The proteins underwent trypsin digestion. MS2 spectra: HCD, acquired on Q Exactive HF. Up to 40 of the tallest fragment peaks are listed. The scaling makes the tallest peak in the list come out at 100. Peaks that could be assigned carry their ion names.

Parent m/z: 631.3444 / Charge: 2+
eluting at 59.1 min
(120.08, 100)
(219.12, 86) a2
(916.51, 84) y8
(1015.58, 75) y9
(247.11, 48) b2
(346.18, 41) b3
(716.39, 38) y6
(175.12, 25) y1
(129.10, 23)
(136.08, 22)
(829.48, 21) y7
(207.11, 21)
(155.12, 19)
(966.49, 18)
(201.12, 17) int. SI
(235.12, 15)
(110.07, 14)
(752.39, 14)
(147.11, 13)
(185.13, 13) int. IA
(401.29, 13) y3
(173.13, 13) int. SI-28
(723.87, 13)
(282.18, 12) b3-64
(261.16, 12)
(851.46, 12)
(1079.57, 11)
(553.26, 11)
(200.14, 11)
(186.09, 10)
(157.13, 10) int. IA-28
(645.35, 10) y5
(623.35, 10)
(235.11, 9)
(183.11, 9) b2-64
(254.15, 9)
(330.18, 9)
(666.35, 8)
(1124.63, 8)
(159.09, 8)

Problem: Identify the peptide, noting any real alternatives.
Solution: M[+15.9949]VVSIAEDLLR (confidence 99%)

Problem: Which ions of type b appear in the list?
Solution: b2 and b3.

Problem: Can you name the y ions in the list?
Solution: y1, y3, y5, y6, y7, y8 and y9.

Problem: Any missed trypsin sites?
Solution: No missed sites.

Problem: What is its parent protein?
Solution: HEAT repeat-containing protein 5B (Heatr5b, Q8C547), residues 529 to 539.